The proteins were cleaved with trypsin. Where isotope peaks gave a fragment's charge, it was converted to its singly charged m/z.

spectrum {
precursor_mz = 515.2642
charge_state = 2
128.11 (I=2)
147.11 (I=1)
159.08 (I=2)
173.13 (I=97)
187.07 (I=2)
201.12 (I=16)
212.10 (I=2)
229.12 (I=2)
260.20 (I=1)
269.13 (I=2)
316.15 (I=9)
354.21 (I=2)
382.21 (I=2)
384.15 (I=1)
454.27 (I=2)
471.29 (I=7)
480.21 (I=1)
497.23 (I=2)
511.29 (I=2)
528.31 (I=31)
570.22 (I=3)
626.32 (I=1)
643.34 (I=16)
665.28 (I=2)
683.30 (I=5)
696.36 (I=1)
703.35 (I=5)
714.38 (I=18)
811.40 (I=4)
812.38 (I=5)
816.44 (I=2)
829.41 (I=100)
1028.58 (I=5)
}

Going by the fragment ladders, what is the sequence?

With m/z 515.2642 and charge 2+, the precursor has a neutral mass of 1028.514 Da.

Reading the y ions from the C-terminus, with water plus a proton (19.018) as the start:
y1 147.11: +128.09 = K
y2 260.20: +113.09 = L/I
y4 471.29: +211.09 = tentatively N + P, order unknown
y5 528.31: +57.02 = G
y6 643.34: +115.03 = D
y7 714.38: +71.04 = A
y8 829.41: +115.03 = D
How far from the last y ion to MH+? 200.11 = tentatively L/I + S, or T + V, order unknown

The b series is read from the N-terminus and starts from a proton (1.007):
b2 201.12: +200.11 = tentatively L/I + S, or T + V, order unknown
b3 316.15: +115.03 = D

Putting the steps together: (200.11 Da)DADG(211.09 Da)LK. This is not a full sequence. Read L as L or I.

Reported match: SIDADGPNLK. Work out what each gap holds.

SI accounts for the 200.11 gap (calc. 200.116).
PN accounts for the 211.09 gap (calc. 211.096).
The peptide's calculated mass is 1028.514 Da.

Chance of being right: 99%
Matched peaks: 147.11 is y1; 159.08 is internal-DA-28; 173.13 is a2; 187.07 is internal-DA; 201.12 is b2; 212.10 is internal-PN; 229.12 is internal-ID; 260.20 is y2; 269.13 is internal-GPN; 316.15 is b3; 382.21 is internal-GPNL; 384.15 is internal-DGPN; 454.27 is y4-17; 471.29 is y4; 511.29 is y5-17; 528.31 is y5; 626.32 is y6-17; 643.34 is y6; 696.36 is y7-18; 714.38 is y7; 811.40 is y8-18; 812.38 is y8-17; 829.41 is y8